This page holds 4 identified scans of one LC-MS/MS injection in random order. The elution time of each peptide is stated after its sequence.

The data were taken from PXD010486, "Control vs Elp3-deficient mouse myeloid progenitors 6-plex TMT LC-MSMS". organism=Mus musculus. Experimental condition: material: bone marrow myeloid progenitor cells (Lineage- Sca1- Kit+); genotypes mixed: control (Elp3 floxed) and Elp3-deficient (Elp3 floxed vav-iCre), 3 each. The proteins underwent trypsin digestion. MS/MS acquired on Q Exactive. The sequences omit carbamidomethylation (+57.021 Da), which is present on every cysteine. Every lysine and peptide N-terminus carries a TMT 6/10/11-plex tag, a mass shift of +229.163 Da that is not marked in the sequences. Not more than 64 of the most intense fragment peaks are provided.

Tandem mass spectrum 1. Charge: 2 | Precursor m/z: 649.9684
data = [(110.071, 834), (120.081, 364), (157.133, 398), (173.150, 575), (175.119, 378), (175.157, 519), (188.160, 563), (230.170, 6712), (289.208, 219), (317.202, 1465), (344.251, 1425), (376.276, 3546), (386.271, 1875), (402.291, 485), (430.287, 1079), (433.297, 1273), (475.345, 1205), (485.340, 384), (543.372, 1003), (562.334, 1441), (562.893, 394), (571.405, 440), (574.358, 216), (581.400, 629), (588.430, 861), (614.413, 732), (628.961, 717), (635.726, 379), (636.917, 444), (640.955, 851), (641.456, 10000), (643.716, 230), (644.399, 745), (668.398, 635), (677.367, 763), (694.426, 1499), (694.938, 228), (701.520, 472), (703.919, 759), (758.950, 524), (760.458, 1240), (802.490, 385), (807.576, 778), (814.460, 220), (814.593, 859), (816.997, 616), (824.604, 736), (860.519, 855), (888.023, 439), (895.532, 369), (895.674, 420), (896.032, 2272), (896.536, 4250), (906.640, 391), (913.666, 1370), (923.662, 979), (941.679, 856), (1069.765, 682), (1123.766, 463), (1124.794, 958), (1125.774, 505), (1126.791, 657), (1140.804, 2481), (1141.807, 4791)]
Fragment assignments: 376.28: y1, 475.35: y2, 588.43: y3, 701.52: y4, 814.59: y5, 913.67: y6, 386.27: b1, 485.34: b2, 923.66: b6, 571.41: y3-NH3, 581.40: b3-NH3, 807.58: b5-NH3, 906.64: b6-NH3, 641.46: parent-NH3 2+, 230.17: whole tag
Rank 1: RVILLVK (very high, 99%)
RT: 74.0 min

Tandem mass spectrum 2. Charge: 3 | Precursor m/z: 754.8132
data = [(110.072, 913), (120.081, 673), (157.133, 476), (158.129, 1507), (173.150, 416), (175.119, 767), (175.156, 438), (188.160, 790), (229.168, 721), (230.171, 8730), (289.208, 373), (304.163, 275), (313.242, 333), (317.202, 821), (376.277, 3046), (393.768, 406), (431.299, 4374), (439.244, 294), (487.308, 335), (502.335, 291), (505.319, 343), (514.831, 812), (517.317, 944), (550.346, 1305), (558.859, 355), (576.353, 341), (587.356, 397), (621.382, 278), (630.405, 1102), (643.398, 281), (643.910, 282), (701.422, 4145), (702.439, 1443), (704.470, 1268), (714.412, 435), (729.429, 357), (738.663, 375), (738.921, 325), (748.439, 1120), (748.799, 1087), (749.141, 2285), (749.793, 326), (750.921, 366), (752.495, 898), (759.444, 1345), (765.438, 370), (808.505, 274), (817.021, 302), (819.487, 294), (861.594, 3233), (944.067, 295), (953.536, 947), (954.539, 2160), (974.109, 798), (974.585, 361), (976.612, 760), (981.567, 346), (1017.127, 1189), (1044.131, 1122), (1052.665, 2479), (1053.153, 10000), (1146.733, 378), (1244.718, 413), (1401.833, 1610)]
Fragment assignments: 376.28: y1, 861.59: y4, 431.30: y4 2+, 976.61: y5, 1146.73: y7, 752.50: y8 2+, 817.02: y9 2+, 317.20: b1, 517.32: b3, 630.41: b4, 759.44: b5, 558.86: b6 2+, 587.36: b7 2+, 643.91: b8 2+, 1401.83: b9, 701.42: b9 2+, 765.44: b11 2+, 944.07: b12 2+, 808.51: y9-NH3 2+, 550.35: b6-NH3 2+, 289.21: a1, 748.80: parent-H2O 3+, 749.14: parent-NH3 3+, 643.40: int. KGLD, 230.17: whole tag
Rank 1: SSLLEKGLDGAKK (very high, 99%)
RT: 71.6 min

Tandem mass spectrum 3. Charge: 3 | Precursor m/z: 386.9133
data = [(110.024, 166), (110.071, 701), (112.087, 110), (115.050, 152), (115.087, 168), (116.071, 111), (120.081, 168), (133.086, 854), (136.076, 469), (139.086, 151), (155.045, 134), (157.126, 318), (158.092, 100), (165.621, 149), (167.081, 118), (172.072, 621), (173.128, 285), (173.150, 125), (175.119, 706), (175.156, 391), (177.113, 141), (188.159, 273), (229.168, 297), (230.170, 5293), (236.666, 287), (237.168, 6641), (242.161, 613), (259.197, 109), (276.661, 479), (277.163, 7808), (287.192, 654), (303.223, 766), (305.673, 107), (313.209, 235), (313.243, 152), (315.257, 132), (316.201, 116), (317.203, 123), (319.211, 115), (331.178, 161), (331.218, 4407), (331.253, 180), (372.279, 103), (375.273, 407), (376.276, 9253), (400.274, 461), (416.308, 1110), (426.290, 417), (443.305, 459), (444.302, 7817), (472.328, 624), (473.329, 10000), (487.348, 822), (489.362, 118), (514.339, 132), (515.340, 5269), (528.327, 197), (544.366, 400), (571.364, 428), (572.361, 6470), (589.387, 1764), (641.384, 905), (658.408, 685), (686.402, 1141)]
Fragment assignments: 376.28: y1, 473.33: y2, 237.17: y2 2+, 331.22: b1, 444.30: b2, 515.34: b3, 572.36: b4, 686.40: b5, 426.29: b2-H2O, 303.22: a1, 416.31: a2, 487.35: a3, 544.37: a4, 658.41: a5, 172.07: int. GN, 230.17: whole tag
Rank 1: TLAGNPK (very high, 98%)
RT: 43.2 min

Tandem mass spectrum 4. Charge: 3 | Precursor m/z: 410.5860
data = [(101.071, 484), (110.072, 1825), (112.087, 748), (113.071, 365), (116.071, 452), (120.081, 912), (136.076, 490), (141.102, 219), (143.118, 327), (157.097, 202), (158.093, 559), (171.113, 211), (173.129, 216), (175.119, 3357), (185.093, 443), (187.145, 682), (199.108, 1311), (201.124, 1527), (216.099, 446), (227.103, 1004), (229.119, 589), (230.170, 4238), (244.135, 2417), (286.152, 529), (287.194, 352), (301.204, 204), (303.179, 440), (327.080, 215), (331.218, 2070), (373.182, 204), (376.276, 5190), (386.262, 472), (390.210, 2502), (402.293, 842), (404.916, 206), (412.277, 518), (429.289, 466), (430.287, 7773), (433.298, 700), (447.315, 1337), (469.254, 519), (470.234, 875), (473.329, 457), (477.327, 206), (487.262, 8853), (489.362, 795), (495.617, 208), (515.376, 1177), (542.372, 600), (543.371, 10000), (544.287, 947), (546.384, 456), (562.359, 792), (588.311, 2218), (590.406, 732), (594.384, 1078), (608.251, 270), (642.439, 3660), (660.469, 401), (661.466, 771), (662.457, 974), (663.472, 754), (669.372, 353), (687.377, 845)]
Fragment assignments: 175.12: y1, 303.18: y2, 390.21: y3, 487.26: y4, 244.14: y4 2+, 588.31: y5, 687.38: y6, 331.22: b1, 430.29: b2, 543.37: b3, 642.44: b4, 158.09: y1-NH3, 286.15: y2-NH3, 373.18: y3-NH3, 469.25: y4-H2O, 470.23: y4-NH3, 669.37: y6-H2O, 412.28: b2-H2O, 402.29: a2, 515.38: a3, 157.10: int. PS-CO, 171.11: int. TP-CO, 173.13: int. VT-CO, 185.09: int. PS, 199.11: int. TP, 201.12: int. VT, 216.10: int. SQ, 101.07: imm Q, 112.09: imm R-NH3, 230.17: whole tag
Rank 1: TVIVTPSQR (very high, 99%)
RT: 47.8 min